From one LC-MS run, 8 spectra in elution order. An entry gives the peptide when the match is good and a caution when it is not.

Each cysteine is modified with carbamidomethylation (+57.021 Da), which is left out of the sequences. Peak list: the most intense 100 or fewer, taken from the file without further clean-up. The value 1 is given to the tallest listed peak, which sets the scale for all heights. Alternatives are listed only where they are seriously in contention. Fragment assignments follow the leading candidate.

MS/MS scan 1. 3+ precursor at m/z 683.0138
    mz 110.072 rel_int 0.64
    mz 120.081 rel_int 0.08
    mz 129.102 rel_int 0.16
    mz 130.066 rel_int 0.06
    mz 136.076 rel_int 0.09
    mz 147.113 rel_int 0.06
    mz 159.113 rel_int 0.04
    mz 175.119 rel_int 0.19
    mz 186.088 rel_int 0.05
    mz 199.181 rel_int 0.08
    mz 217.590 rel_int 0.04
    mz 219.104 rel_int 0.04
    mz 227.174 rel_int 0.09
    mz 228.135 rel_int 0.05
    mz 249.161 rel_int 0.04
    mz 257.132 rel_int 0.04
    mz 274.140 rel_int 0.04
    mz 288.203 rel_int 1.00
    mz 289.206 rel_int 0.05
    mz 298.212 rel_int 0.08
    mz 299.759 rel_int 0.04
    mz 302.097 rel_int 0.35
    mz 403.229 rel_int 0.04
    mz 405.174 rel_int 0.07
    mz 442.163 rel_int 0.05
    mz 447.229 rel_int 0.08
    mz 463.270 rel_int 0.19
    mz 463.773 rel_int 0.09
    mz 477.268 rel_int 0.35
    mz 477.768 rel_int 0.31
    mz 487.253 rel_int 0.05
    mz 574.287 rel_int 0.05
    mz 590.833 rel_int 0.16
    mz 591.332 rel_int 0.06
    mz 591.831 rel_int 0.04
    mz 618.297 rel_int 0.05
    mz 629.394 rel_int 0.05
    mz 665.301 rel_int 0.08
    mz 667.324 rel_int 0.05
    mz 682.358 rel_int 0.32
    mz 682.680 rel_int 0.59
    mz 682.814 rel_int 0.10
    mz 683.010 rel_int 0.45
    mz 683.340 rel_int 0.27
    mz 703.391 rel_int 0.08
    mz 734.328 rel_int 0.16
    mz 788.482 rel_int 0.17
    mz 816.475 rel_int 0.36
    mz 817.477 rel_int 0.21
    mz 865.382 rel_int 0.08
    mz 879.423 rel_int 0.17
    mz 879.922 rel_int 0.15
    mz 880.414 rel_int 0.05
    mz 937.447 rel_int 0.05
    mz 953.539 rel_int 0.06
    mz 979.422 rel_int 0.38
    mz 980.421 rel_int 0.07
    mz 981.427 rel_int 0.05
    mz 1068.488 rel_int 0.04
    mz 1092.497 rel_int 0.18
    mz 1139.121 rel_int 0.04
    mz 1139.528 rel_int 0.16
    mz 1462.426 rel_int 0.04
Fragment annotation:
m/z 175.119: y1
m/z 288.203: y2
m/z 403.229: y3
m/z 734.328: y6
m/z 865.382: y7
m/z 979.422: y8
m/z 1092.497: y9
m/z 703.391: b6
m/z 816.475: b7
m/z 953.539: b8
m/z 477.268: b8^2
m/z 590.833: b10^2
m/z 879.423: b15^2
m/z 788.482: a7
m/z 228.135: int(NL)
m/z 110.072: imm H
m/z 136.076: imm Y
m/z 289.206: y2 M+1
m/z 477.768: b8^2 M+1
m/z 591.332: b10^2 M+1
m/z 591.831: b10^2 M+2
m/z 817.477: b7 M+1
m/z 879.922: b15^2 M+1
m/z 980.421: y8 M+1
m/z 981.427: y8 M+2
Call: RLYVGNLHINMSEDDLR via the M+2 peak
Match probability: 99%
Next best: none close
PTMs: none; Share of listed intensity explained: 55%

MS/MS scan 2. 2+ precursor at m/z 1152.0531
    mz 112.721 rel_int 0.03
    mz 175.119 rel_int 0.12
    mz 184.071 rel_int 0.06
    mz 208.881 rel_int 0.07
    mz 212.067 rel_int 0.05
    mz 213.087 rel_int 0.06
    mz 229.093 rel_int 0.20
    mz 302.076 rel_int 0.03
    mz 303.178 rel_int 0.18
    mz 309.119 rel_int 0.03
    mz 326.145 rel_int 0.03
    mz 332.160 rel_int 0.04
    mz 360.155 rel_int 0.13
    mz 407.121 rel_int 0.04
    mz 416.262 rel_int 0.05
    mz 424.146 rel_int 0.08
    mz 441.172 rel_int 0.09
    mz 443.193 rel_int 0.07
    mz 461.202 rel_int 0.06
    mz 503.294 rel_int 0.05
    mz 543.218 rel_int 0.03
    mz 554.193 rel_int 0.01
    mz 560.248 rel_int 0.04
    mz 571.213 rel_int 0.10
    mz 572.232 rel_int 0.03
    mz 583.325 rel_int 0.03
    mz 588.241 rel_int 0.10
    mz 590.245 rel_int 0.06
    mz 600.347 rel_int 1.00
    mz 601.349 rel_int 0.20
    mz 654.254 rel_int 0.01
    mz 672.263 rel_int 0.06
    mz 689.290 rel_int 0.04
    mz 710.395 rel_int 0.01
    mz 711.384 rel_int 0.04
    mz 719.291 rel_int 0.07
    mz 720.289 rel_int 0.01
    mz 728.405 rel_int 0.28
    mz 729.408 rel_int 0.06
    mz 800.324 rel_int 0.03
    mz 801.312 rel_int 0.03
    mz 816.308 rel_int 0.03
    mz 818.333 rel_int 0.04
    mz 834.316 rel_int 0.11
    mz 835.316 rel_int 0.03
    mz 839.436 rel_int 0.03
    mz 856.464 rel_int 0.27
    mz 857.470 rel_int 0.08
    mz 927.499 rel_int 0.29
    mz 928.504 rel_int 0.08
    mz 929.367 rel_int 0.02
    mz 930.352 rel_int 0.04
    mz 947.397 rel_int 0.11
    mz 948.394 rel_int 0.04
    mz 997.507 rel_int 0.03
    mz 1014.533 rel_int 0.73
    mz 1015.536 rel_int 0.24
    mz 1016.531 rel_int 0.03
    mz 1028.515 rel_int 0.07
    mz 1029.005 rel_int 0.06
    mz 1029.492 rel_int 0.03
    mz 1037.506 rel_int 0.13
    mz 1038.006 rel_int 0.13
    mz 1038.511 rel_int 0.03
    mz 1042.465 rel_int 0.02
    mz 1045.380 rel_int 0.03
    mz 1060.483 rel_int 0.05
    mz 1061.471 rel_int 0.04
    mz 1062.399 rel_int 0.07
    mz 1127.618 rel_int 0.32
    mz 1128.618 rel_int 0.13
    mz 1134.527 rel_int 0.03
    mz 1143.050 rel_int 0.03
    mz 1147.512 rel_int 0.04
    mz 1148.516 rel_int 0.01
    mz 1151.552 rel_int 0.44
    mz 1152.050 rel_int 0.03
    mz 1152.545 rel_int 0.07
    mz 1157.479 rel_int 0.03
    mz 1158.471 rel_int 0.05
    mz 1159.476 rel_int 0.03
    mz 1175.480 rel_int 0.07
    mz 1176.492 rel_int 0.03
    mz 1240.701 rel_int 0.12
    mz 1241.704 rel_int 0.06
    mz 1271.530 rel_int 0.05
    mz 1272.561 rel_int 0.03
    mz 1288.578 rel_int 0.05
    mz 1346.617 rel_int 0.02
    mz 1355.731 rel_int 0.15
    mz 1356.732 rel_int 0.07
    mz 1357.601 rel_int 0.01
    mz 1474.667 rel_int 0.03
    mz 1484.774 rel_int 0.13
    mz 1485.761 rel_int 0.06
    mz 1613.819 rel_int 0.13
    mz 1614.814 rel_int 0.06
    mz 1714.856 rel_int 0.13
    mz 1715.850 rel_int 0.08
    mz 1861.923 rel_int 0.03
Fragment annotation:
m/z 175.119: y1
m/z 303.178: y2
m/z 416.262: y3
m/z 503.294: y4
m/z 600.347: y5
m/z 728.405: y6
m/z 856.464: y7
m/z 927.499: y8
m/z 1014.533: y9
m/z 1127.618: y10
m/z 1240.701: y11
m/z 1355.731: y12
m/z 1484.774: y13
m/z 1613.819: y14
m/z 1714.856: y15
m/z 1861.923: y16
m/z 1037.506: y18^2
m/z 229.093: b2
m/z 326.145: b3
m/z 441.172: b4
m/z 588.241: b5
m/z 689.290: b6
m/z 818.333: b7
m/z 1062.399: b9
m/z 1175.480: b10
m/z 1288.578: b11
m/z 583.325: y5-NH3
m/z 710.395: y6-H2O
m/z 711.384: y6-NH3
m/z 839.436: y7-NH3
m/z 997.507: y9-NH3
m/z 212.067: b2-NH3
m/z 309.119: b3-NH3
m/z 424.146: b4-NH3
m/z 571.213: b5-NH3
m/z 672.263: b6-NH3
m/z 800.324: b7-H2O
m/z 801.312: b7-NH3
m/z 929.367: b8-H2O
m/z 930.352: b8-NH3
m/z 1045.380: b9-NH3
m/z 1157.479: b10-H2O
m/z 1357.601: b12-H2O
m/z 560.248: a5
m/z 1151.552: parent^2
m/z 213.087: int(PD)
m/z 360.155: int(PDF)
m/z 461.202: int(PDFT)
m/z 590.245: int(PDFTE)
m/z 719.291: int(PDFTEE)
m/z 601.349: y5 M+1
m/z 720.289: int(PDFTEE) M+1
m/z 729.408: y6 M+1
m/z 857.470: y7 M+1
m/z 928.504: y8 M+1
m/z 1015.536: y9 M+1
m/z 1016.531: y9 M+2
m/z 1038.006: y18^2 M+1
m/z 1038.511: y18^2 M+2
m/z 1128.618: y10 M+1
m/z 1152.050: parent^2 M+1
m/z 1152.545: parent^2 M+2
m/z 1176.492: b10 M+1
m/z 1241.704: y11 M+1
m/z 1356.732: y12 M+1
m/z 1614.814: y14 M+1
m/z 1715.850: y15 M+1
Call: NNPDFTEEDLLSAQQPSIQR via the M+1 peak
Match probability: 99%
Next best: none close
PTMs: none; Share of listed intensity explained: 85%

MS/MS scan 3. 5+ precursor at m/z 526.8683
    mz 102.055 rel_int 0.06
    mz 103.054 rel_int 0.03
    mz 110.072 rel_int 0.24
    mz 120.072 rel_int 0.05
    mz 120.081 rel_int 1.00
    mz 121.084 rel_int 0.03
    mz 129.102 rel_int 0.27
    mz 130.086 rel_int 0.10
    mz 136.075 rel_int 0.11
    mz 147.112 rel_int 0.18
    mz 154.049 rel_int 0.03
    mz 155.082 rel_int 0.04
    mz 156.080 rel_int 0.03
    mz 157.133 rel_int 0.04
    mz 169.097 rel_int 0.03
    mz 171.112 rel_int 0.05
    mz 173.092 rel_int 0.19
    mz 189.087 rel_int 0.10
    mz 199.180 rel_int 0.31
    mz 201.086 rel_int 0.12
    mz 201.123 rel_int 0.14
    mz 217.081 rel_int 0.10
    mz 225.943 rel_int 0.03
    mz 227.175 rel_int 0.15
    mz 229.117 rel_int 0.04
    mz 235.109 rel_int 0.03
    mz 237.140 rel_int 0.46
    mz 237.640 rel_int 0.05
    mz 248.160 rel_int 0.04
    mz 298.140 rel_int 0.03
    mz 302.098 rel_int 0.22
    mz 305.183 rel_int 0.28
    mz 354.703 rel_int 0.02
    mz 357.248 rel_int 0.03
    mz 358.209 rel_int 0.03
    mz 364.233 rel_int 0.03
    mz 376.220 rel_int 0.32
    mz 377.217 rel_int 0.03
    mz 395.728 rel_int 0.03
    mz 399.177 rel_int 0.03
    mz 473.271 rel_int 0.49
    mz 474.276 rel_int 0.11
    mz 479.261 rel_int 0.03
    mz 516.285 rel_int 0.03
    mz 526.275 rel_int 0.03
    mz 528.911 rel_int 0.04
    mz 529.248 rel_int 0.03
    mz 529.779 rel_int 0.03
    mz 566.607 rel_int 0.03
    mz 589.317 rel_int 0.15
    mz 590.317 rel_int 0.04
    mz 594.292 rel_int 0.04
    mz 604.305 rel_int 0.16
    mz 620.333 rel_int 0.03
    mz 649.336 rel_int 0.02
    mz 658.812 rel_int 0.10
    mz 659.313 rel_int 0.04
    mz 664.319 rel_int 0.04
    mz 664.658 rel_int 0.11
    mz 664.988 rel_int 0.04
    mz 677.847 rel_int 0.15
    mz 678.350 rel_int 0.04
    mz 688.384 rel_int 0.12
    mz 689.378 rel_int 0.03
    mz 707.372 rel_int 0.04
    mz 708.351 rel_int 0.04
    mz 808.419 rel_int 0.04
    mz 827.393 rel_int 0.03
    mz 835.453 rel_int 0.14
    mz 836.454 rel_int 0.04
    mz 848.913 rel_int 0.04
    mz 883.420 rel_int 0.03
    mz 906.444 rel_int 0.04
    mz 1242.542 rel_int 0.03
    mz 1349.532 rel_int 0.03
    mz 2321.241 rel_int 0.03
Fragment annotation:
m/z 147.112: y1
m/z 248.160: y2
m/z 305.183: y3
m/z 376.220: y4
m/z 473.271: y5
m/z 237.140: y5^2
m/z 620.333: y6
m/z 227.175: b2
m/z 364.233: b3
m/z 479.261: b4
m/z 707.372: b6
m/z 808.419: b7
m/z 649.336: b11^2
m/z 848.913: b14^2
m/z 604.305: b15^3
m/z 129.102: y1-H2O
m/z 130.086: y1-NH3
m/z 358.209: y4-H2O
m/z 199.180: a2
m/z 169.097: int(PA)
m/z 189.087: int(DT-CO)
m/z 201.123: int(TV)
m/z 217.081: int(DT)
m/z 229.117: int(DL)
m/z 399.177: int(FHN)
m/z 110.072: imm H
m/z 120.081: imm F
m/z 121.084: imm F M+1
m/z 237.640: y5^2 M+1
m/z 474.276: y5 M+1
Call: ILHDLDTVFKDDFHNPTFPAGTK via the M+2 peak
Match probability: 95%
Next best: none close
PTMs: none; Share of listed intensity explained: 65%

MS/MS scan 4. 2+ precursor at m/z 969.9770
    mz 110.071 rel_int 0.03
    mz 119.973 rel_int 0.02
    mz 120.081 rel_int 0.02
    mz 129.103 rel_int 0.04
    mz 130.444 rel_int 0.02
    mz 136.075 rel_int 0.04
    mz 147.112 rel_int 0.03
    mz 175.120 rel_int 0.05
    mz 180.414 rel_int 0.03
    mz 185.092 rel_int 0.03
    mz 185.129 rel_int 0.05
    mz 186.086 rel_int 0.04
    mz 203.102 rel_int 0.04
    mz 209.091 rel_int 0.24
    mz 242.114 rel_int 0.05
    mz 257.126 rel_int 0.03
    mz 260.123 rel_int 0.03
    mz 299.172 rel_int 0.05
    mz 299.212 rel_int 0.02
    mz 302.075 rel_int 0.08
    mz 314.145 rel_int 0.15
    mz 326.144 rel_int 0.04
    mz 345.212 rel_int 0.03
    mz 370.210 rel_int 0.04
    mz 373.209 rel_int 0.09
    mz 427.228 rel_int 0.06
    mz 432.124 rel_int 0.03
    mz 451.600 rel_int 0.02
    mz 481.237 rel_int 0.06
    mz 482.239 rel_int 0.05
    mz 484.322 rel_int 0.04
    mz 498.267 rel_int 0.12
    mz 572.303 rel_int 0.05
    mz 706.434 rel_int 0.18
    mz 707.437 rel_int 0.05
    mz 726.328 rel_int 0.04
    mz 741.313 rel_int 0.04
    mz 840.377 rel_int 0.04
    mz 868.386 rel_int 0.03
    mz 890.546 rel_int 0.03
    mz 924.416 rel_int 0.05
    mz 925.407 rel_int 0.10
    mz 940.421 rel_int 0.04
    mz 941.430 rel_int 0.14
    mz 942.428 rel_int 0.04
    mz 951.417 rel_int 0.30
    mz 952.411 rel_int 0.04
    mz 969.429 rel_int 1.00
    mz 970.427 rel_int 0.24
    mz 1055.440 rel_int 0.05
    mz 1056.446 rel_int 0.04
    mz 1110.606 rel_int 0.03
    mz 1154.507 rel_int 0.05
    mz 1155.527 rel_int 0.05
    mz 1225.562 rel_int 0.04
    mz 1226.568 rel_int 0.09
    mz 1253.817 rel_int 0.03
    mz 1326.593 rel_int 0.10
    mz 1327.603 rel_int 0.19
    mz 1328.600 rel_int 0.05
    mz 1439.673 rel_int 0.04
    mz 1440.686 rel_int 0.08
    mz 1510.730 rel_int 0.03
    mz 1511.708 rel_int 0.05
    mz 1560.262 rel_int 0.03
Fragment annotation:
m/z 147.112: y1
m/z 726.328: y6
m/z 940.421: y8
m/z 1055.440: y9
m/z 1154.507: y10
m/z 1225.562: y11
m/z 1326.593: y12
m/z 1439.673: y13
m/z 1510.730: y14
m/z 186.086: b2
m/z 314.145: b3
m/z 427.228: b4
m/z 498.267: b5
m/z 129.103: y1-H2O
m/z 481.237: b5-NH3
m/z 120.081: imm F
m/z 941.430: y8 M+1
m/z 942.428: y8 M+2
m/z 1056.446: y9 M+1
m/z 1226.568: y11 M+1
m/z 1327.603: y12 M+1
m/z 1328.600: y12 M+2
m/z 1440.686: y13 M+1
Call: ANQLAITAVDDVSSFEEK via the M+2 peak
Match probability: 99%
Next best: none close
PTMs: none; Share of listed intensity explained: 30%

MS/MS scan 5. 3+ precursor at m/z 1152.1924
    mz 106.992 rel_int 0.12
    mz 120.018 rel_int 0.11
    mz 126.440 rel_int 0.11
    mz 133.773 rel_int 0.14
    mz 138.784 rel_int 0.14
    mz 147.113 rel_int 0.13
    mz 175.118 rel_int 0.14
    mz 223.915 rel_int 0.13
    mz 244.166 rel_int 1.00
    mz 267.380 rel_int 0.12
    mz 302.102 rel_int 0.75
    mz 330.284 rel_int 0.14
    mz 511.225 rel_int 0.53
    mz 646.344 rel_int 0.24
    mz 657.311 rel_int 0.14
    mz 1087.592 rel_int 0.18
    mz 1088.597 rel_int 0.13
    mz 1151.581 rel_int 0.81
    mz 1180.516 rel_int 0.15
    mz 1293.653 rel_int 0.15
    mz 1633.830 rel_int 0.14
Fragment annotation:
m/z 147.113: y1
m/z 244.166: y2
m/z 646.344: y6
m/z 1087.592: y10
m/z 1633.830: y15
m/z 511.225: b5
m/z 1088.597: y10 M+1
Call: HNSATPDEQAQMANYCGFDNLNTLIDSTVPK via the M+3 peak
Match probability: 55%
Next best: none close

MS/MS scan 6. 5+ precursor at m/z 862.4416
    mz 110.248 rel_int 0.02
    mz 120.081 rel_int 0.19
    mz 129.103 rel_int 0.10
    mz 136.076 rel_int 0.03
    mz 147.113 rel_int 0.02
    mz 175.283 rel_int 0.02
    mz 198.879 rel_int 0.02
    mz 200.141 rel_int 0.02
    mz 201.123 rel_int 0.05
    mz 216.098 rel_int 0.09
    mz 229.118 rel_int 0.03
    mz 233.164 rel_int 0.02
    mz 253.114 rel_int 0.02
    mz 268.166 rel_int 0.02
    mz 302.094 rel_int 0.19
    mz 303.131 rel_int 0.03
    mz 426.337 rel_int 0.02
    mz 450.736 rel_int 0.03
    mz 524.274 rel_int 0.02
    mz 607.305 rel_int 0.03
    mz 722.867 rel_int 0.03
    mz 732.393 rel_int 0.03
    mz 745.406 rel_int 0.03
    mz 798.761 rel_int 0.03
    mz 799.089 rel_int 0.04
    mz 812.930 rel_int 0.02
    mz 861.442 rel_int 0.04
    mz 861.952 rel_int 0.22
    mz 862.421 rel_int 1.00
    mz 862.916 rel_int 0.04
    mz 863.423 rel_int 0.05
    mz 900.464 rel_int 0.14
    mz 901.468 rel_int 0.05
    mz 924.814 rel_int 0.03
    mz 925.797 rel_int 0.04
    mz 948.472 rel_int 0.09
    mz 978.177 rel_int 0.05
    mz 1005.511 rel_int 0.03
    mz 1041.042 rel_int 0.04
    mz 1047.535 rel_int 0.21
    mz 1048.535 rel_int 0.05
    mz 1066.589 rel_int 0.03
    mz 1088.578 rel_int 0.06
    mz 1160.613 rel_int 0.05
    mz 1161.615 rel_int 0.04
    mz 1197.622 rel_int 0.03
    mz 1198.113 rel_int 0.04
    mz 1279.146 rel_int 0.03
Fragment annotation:
m/z 147.113: y1
m/z 1088.578: y9
m/z 1197.622: y22^2
m/z 798.761: y22^3
m/z 1279.146: y23^2
m/z 924.814: y25^3
m/z 948.472: y26^3
m/z 900.464: b8
m/z 450.736: b8^2
m/z 1047.535: b9
m/z 524.274: b9^2
m/z 1160.613: b10
m/z 925.797: b26^3
m/z 129.103: y1-H2O
m/z 722.867: b13-H2O^2
m/z 200.141: int(AK)
m/z 201.123: int(IS)
m/z 216.098: int(SQ)
m/z 303.131: int(SQS)
m/z 120.081: imm F
m/z 136.076: imm Y
m/z 799.089: y22^3 M+1
m/z 901.468: b8 M+1
m/z 1048.535: b9 M+1
m/z 1161.615: b10 M+1
Call: KLTDEEIAFISQSATNYSNLAQAHAAENAKPLNVIEFEK via the M+3 peak
Match probability: 80%
Next best: none close

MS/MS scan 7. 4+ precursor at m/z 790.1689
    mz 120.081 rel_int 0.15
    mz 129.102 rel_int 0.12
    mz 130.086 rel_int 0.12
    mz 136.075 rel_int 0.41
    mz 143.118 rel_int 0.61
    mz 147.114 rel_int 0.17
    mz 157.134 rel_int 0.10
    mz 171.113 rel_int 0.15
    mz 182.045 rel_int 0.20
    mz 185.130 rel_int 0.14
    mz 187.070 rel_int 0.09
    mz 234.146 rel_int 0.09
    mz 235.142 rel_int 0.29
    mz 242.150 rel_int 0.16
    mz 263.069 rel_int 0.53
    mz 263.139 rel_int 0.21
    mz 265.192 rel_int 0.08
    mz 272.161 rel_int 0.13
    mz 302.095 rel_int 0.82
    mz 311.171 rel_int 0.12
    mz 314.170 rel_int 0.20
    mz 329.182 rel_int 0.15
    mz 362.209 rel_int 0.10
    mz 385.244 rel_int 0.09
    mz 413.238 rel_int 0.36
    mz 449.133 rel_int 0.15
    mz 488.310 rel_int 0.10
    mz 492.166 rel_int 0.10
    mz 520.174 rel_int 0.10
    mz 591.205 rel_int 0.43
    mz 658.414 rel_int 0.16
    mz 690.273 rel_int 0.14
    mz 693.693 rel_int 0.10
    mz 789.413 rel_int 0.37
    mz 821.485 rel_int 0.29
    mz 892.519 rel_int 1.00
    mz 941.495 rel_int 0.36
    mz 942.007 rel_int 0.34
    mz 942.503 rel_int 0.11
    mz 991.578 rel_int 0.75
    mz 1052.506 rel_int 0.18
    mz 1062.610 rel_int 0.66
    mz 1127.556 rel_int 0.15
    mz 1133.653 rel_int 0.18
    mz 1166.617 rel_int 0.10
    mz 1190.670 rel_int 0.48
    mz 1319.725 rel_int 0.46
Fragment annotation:
m/z 147.114: y1
m/z 234.146: y2
m/z 413.238: y7^2
m/z 941.495: y17^2
m/z 1127.556: y21^2
m/z 171.113: b2
m/z 329.182: b4
m/z 129.102: y1-H2O
m/z 130.086: y1-NH3
m/z 311.171: b4-H2O
m/z 143.118: a2
m/z 272.161: int(SAI)
m/z 314.170: int(VVD)
m/z 362.209: int(VYV)
m/z 136.075: imm Y
Call: AVSAIVYVVDAADPDNLSVSKSELHDLLSK via the M+2 peak
Match probability: 60%
Next best: none close

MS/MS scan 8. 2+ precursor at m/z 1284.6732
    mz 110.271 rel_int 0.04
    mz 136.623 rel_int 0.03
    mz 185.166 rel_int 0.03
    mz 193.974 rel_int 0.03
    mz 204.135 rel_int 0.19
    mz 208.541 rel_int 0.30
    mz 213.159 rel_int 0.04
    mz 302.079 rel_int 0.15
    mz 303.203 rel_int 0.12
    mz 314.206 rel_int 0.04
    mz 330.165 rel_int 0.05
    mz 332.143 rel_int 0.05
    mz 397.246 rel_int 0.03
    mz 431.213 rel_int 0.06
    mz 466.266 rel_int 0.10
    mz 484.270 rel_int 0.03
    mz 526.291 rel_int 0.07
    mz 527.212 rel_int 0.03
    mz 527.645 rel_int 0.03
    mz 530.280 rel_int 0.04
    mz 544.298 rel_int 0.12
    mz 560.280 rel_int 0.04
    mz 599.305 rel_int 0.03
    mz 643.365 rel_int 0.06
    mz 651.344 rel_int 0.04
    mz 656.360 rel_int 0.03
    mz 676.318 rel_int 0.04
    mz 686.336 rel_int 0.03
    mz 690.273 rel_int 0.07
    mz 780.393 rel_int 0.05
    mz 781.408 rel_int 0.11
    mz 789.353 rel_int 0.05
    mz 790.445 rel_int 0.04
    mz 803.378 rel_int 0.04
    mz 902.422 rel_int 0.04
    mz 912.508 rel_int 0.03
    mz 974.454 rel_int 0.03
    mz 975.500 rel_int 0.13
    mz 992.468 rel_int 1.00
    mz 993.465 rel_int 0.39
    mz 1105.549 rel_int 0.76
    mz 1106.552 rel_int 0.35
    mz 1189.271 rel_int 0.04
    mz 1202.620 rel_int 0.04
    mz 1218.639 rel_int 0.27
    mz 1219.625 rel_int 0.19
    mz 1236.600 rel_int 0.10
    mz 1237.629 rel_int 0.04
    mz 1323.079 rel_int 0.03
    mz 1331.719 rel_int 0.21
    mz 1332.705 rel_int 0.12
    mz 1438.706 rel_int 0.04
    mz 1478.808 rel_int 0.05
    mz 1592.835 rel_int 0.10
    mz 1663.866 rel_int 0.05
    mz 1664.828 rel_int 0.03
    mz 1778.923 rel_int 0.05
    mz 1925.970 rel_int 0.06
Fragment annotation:
m/z 204.135: y2
m/z 303.203: y3
m/z 466.266: y4
m/z 651.344: y6
m/z 780.393: y7
m/z 992.468: y9
m/z 1105.549: y10
m/z 1218.639: y11
m/z 1331.719: y12
m/z 1478.808: y13
m/z 1592.835: y14
m/z 1663.866: y15
m/z 1778.923: y16
m/z 1925.970: y17
m/z 213.159: b2
m/z 314.206: b3
m/z 544.298: b5
m/z 643.365: b6
m/z 790.445: b7
m/z 1237.629: b11
m/z 974.454: y9-H2O
m/z 1219.625: y22-NH3^2
m/z 397.246: b4-H2O
m/z 526.291: b5-H2O
m/z 1332.705: b12-H2O
m/z 185.166: a2
m/z 330.165: int(TEV)
m/z 332.143: int(TTE)
m/z 431.213: int(VTTE)
m/z 527.212: int(PDENA)
m/z 690.273: int(PDENAY)
m/z 993.465: y9 M+1
m/z 1106.552: y10 M+1
Call: LVTTEVFN[+0.9840]ANFLILPDENAYVGK
Match probability: 70%
Next best: LVTTEVFNANFLILPDENAYVGK via the M+1 peak, probability 15%
Either deamidation, or the instrument picked a heavier isotope.

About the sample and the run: Organism: Arabidopsis thaliana. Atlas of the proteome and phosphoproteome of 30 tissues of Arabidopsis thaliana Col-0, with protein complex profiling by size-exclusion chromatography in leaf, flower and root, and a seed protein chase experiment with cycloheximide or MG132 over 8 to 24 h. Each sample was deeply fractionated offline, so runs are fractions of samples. The proteins underwent trypsin digestion. MS instrument: Q Exactive HF | fragmentation: HCD.